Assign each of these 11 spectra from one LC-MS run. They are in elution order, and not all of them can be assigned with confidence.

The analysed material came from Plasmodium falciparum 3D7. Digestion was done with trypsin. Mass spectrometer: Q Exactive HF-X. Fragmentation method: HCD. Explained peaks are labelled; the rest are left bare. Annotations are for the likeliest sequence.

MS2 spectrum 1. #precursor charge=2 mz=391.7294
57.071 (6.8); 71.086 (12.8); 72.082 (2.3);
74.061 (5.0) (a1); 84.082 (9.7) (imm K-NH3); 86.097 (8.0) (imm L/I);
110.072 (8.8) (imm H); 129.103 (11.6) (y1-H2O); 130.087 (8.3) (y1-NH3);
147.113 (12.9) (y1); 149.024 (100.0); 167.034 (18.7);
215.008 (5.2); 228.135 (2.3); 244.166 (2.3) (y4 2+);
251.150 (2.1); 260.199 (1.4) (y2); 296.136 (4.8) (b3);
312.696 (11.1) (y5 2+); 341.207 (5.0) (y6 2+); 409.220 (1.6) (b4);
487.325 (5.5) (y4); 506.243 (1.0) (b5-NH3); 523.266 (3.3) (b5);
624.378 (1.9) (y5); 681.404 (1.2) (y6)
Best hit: TGHLNIK
Assignment confidence: secure, 99%
Close rivals: none found
Bonds covered: 6 of 6; Protein's organism: Plasmodium falciparum; Measured neutral mass: 781.444 Da; Order not fixed by the main ion series: none

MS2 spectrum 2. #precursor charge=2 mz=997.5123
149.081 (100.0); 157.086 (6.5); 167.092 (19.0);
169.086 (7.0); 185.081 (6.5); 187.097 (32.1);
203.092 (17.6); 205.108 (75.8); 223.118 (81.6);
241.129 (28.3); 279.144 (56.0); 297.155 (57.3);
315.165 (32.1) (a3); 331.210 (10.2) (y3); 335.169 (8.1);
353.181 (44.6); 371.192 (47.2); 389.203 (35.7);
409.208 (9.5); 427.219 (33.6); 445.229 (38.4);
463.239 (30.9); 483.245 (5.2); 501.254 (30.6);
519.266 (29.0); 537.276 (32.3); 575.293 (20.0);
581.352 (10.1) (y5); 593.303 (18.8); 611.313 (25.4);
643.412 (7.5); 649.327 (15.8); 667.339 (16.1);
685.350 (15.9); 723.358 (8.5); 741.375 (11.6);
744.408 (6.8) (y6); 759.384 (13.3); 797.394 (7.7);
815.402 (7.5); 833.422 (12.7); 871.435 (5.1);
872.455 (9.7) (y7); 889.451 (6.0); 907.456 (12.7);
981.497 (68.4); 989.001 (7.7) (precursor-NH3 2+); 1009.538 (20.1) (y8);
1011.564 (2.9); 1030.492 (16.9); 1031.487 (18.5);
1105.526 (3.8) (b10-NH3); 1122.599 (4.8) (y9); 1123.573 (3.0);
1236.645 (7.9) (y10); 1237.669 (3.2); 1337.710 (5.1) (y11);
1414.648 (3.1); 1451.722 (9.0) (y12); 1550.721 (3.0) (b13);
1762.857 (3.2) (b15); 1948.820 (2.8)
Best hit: IDNSLNTNIHQYHIVGR
Assignment confidence: probable, 90%
Close rivals: none found
Bonds covered: 11 of 16; Protein's organism: Plasmodium falciparum; Measured neutral mass: 1993.010 Da; Order not fixed by the main ion series: I1-L5, G16-R17

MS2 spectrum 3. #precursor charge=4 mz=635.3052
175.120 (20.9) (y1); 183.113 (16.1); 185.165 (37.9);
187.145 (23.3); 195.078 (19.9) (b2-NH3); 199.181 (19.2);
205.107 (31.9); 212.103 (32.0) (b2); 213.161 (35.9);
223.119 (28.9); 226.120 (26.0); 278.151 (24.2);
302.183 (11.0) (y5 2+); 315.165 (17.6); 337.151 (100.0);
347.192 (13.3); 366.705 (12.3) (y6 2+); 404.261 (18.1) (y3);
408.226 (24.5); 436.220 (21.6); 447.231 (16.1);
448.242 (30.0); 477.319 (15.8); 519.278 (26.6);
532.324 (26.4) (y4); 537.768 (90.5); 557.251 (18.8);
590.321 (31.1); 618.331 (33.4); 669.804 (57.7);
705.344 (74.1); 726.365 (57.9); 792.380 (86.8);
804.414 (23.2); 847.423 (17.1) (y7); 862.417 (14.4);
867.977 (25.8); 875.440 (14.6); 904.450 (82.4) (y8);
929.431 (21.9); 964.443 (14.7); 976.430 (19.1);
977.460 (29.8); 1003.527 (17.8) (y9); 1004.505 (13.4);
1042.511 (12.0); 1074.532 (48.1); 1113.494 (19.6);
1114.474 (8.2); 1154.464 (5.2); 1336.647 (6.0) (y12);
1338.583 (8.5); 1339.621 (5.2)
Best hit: NPGIM(+15.99)VGMEEKDAFVGDEAQTKR
Assignment confidence: uncertain, 55%
Close rivals: NPGIMVGM(+15.99)EEKDAFVGDEAQTKR (outside chance, 35%)
The site of the modification is ambiguous.
Protein's organism: Plasmodium falciparum; Measured neutral mass: 2537.192 Da

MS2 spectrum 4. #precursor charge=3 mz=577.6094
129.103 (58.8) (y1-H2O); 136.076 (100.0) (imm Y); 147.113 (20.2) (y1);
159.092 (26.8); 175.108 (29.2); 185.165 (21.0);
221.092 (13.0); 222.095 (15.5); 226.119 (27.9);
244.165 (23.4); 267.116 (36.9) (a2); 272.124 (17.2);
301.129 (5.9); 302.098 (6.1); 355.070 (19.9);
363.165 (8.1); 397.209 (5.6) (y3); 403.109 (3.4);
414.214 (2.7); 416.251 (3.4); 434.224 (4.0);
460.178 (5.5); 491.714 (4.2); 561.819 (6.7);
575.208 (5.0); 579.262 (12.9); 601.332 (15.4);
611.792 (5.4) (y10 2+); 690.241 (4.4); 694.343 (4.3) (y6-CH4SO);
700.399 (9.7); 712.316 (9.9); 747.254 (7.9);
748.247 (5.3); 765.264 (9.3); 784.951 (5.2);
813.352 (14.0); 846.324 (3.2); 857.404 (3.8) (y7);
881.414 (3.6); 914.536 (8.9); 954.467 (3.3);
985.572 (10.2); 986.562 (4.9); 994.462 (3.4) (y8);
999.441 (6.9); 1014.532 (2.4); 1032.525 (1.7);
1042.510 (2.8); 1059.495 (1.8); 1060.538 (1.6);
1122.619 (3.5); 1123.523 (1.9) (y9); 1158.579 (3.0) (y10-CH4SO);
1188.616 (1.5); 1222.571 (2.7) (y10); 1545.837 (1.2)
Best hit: MYTIVEHVM(+15.99)VDSYK
Assignment confidence: probable, 90%
Close rivals: none found
Bonds covered: 6 of 13; Protein's organism: Plasmodium falciparum; Measured neutral mass: 1729.806 Da; Order not fixed by the main ion series: M1-I4, V8-D11, S12-Y13
Probable co-eluting peptide: YGLIYHATLVGQTAPK [z=3] - b2 at 221.092, y2 at 244.165, y4 at 416.251, y6 at 601.332, y7 at 700.399, y9 at 914.536, y10 at 985.572, y11 at 1122.619

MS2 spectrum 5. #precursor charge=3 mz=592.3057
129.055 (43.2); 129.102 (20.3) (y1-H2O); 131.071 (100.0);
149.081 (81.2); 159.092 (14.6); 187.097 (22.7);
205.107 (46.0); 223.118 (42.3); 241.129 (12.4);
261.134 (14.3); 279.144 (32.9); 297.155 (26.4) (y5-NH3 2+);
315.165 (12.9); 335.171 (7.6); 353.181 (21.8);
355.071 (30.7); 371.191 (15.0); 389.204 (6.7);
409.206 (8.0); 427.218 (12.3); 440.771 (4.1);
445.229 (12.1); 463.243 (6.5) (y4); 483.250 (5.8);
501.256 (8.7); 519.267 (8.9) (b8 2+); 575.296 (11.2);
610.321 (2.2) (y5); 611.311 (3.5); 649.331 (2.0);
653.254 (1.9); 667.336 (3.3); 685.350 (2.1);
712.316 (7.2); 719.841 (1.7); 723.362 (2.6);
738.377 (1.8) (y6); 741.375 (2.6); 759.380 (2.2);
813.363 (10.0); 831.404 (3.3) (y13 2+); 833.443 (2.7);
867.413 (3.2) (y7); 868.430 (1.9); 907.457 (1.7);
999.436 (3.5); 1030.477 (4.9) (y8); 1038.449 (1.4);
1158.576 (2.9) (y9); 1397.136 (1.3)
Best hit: IFENIKYEQFNTTK
Assignment confidence: probable, 90%
Close rivals: none found
Bonds covered: 7 of 13; Protein's organism: Plasmodium falciparum; Measured neutral mass: 1773.895 Da; Order not fixed by the main ion series: F2-I5, N11-K14

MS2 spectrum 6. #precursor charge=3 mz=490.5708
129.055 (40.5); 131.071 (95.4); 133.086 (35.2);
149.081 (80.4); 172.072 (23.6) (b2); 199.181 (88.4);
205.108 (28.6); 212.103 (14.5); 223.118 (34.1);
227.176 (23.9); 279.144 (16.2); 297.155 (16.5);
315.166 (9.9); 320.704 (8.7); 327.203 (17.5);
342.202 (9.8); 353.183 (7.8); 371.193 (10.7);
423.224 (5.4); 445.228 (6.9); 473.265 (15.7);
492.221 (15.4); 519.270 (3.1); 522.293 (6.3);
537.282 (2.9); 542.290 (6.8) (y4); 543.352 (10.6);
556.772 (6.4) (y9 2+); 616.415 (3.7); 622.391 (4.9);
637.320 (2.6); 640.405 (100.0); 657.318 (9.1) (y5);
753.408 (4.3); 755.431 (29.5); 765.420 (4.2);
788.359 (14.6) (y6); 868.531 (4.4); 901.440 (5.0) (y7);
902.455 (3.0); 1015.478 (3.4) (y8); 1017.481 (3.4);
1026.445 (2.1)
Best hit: GNVSPNIMDMVHR
Assignment confidence: probable, 90%
Close rivals: none found
Bonds covered: 7 of 12; Protein's organism: Plasmodium falciparum; Measured neutral mass: 1468.691 Da; Order not fixed by the main ion series: G1-N2, V3-S4, M10-R13
Probable co-eluting peptide: LLDPPLVSK [z=2] - b2 at 227.176, b3 at 342.202, y5 at 543.352, y6 at 640.405, y7 at 755.431

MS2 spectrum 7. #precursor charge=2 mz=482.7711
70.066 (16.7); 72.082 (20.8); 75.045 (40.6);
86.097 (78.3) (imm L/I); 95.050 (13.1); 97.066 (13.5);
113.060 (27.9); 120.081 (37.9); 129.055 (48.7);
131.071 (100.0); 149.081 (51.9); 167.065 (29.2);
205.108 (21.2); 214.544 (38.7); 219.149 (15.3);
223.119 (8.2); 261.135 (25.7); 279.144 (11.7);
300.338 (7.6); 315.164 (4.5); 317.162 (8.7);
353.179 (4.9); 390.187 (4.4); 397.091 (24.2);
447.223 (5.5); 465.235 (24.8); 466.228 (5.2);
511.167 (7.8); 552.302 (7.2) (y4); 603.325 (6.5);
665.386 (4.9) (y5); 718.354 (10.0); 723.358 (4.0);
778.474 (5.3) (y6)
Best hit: ADLIEYLK
Assignment confidence: favoured, 70%
Close rivals: none found
Measured neutral mass: 963.528 Da

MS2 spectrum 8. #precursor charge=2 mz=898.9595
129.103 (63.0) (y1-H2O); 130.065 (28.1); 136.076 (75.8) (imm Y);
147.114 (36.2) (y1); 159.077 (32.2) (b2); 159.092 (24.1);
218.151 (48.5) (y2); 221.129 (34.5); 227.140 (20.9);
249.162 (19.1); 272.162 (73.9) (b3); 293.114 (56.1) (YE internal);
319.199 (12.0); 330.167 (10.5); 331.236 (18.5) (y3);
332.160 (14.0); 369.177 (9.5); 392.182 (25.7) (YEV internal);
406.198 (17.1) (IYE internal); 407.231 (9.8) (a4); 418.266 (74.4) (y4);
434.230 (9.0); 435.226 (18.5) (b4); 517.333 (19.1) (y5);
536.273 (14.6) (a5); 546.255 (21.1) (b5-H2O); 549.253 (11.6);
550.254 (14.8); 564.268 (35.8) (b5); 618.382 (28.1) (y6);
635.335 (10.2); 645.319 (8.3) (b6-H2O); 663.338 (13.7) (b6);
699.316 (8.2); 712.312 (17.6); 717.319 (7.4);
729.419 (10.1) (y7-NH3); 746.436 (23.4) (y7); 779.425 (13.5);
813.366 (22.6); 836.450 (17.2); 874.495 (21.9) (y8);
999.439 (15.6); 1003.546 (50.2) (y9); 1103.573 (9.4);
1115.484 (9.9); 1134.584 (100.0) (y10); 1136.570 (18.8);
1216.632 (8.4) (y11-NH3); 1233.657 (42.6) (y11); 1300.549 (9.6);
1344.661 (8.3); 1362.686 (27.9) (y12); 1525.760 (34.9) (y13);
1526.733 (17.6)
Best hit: SAIYEVMEQQTVSIAK
Assignment confidence: secure, 99%
Close rivals: none found
Bonds covered: 14 of 15; Protein's organism: Plasmodium falciparum; Measured neutral mass: 1795.904 Da; Order not fixed by the main ion series: S1-A2

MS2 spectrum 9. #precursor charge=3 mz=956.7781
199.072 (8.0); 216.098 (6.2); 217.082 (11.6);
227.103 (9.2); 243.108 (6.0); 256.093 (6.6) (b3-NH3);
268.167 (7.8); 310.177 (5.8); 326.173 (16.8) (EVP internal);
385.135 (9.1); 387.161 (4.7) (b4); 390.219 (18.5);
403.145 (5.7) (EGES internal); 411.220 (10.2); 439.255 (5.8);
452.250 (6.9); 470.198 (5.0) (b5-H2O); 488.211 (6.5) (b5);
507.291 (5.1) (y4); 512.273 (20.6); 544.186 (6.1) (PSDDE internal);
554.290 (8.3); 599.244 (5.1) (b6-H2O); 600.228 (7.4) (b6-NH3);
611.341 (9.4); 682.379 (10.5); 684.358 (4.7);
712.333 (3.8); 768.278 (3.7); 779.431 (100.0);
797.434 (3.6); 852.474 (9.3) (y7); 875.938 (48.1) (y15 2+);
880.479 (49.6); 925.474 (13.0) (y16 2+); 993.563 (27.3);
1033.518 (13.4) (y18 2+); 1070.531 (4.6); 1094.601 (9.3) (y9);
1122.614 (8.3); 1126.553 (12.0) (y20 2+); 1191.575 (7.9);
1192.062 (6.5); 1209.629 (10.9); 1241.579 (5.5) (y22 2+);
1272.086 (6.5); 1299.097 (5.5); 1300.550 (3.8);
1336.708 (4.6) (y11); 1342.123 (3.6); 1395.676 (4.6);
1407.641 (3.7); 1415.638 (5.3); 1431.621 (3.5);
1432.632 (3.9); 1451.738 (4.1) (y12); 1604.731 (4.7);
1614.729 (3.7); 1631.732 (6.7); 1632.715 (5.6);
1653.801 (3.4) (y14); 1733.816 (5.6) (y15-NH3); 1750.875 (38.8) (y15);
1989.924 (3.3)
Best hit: GSQNTEGESEVPSDDEINKTIMNFVK
Assignment confidence: probable, 90%
Close rivals: none found
Bonds covered: 12 of 25; Protein's organism: Plasmodium falciparum; Measured neutral mass: 2867.312 Da; Order not fixed by the main ion series: G1-N4, G7-E8, S9-E10, S13-D14, E16-I17, N18-K19, T20-M22, N23-K26

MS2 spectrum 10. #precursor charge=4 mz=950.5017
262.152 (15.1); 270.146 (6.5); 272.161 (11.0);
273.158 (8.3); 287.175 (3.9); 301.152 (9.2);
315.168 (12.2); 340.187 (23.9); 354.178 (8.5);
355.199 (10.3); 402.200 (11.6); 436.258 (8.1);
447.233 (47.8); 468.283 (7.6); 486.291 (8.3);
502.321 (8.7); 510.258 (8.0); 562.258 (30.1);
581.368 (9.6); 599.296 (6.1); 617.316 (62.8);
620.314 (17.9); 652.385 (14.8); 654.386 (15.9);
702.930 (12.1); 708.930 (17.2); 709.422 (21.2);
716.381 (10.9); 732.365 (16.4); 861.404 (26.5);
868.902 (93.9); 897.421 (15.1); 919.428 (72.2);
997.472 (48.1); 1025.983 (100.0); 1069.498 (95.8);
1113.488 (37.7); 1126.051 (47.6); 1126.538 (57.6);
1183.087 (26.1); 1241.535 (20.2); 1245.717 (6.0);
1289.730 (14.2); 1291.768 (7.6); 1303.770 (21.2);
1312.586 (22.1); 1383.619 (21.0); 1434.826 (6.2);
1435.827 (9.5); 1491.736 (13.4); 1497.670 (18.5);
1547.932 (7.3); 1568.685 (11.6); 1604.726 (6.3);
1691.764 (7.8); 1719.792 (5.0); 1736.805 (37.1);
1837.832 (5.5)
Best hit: no confident match
Measured neutral mass: 3797.978 Da

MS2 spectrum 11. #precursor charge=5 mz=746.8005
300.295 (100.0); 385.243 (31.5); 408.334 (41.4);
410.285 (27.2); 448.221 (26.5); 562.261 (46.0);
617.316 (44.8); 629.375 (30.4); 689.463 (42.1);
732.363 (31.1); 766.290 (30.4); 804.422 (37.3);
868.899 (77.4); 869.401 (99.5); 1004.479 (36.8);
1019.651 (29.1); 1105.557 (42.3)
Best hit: not identified
Measured neutral mass: 3728.966 Da